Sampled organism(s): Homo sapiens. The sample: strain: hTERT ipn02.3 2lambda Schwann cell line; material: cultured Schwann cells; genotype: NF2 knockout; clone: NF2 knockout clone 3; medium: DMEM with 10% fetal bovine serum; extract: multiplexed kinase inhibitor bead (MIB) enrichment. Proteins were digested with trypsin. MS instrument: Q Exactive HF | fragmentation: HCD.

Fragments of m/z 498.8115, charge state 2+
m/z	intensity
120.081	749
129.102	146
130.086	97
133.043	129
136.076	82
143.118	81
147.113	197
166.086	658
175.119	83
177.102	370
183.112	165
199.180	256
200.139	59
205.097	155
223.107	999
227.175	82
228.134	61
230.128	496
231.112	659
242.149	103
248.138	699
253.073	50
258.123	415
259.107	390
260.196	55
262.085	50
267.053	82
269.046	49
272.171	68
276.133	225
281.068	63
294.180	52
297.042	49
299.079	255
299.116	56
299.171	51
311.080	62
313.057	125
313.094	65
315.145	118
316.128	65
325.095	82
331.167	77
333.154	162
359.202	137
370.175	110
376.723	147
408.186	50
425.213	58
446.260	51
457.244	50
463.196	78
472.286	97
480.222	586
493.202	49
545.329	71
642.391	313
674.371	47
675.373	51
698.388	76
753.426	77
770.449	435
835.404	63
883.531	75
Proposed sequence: ILQGLLSPR
Reliability: 99%
Modified residues: none
Chemical formula: C45H81N13O12
Error: -4.3 ppm
Backbone bonds with an ion: 7 of 8
Protein match: Serine/threonine-protein kinase SIK3 (SIK3, Q9Y2K2)
Taxon: Homo sapiens
Observed mass: 995.608 Da
Peak annotations: y1 (175.119), y2 (272.171), y3 (359.202), y4 (472.286), y6 (642.391), y7 (770.449), y8 (883.531), b2 (227.175), y4-NH3++ (228.134), y7-NH3 (753.426), y7-H2O++ (376.723), a2 (199.180)